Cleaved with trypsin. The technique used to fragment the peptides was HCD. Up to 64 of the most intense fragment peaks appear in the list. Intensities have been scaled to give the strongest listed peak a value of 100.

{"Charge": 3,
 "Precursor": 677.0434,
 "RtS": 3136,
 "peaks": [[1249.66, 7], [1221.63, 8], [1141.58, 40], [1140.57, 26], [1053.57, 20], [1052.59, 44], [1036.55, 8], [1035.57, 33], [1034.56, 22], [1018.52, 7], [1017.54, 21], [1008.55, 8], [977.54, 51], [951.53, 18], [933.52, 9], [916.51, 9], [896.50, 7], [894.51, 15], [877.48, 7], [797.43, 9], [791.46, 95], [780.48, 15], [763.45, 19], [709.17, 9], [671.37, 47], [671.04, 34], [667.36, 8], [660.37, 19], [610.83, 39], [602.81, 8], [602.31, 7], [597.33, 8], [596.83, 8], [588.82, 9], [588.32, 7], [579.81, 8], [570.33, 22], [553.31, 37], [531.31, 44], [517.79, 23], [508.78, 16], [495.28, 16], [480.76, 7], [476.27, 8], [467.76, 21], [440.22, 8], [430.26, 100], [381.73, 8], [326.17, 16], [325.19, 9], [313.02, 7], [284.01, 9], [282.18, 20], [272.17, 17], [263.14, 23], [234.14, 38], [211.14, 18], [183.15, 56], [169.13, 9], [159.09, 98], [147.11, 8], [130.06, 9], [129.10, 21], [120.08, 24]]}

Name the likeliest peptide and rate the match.
1) QATRIPLNGTWLFTPVSK | 0.99

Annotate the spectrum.
m/z 120.08: imm. F
m/z 129.10: y1-H2O
m/z 147.11: y1
m/z 159.09: imm. W
m/z 183.15: int(IP-CO)
m/z 211.14: int(IP)
m/z 234.14: y2
m/z 325.19: b6-H2O^2
m/z 381.73: b7-H2O^2
m/z 430.26: y4
m/z 440.22: b4-NH3
m/z 467.76: b9-NH3^2
m/z 476.27: b9^2
m/z 480.76: y8-NH3^2
m/z 517.79: b10-H2O^2
m/z 531.31: y5
m/z 553.31: b5-NH3
m/z 570.33: b5
m/z 610.83: b11-H2O^2
m/z 660.37: y6-H2O
m/z 667.36: b12-H2O^2
m/z 671.04: parent-H2O^3
m/z 671.37: parent-NH3^3
m/z 763.45: b7-NH3
m/z 780.48: b7
m/z 791.46: y7
m/z 877.48: b8-NH3
m/z 894.51: b8
m/z 933.52: b9-H2O
m/z 951.53: b9
m/z 977.54: y8
m/z 1034.56: b10-H2O
m/z 1035.57: b10-NH3
m/z 1052.59: b10
m/z 1221.63: b11-NH3
m/z 1249.66: y11

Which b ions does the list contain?
b5, b7, b8, b9 and b10.